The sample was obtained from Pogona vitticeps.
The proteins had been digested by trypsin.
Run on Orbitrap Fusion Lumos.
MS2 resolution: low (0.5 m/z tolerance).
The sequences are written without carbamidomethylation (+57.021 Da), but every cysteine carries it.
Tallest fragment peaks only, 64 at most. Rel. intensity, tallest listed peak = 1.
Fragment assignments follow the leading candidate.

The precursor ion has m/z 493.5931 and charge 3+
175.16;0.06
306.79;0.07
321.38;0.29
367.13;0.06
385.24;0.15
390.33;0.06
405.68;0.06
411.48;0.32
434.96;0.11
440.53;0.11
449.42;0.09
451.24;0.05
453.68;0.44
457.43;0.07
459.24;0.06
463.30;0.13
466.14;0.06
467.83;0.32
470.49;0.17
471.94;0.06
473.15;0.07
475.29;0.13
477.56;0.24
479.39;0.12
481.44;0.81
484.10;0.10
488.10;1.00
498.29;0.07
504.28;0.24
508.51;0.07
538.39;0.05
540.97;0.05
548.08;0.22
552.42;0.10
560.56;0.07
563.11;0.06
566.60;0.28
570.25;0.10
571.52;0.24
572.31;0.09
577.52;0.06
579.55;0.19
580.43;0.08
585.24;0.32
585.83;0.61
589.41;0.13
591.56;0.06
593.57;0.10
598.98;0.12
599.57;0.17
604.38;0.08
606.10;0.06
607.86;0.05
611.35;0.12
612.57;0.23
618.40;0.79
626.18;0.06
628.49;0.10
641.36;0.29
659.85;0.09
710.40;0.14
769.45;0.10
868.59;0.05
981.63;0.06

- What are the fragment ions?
  175.16 (y1), 321.38 (y5(2+)), 367.13 (b3-H2O), 385.24 (b3 or y6(2+)), 390.33 (y3), 411.48 (y10(3+)), 434.96 (y7(2+)), 440.53 (y11(3+)), 479.39 (b8-H2O(2+)), 498.29 (b4), 504.28 (y4), 548.08 (y9(2+)), 611.35 (b5), 641.36 (y5), 659.85 (y11(2+)), 710.40 (b6), 769.45 (y6), 868.59 (y7), 981.63 (y8)

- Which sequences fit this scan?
  CSHLLVKHNQSR (99%)

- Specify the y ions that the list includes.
  y1, y3, y4, y5, y6, y7, y8, y9, y10 and y11.

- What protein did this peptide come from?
  Peptidyl-prolyl cis-trans isomerase (PIN1, A0A6J0SEX4), residues 53 to 64.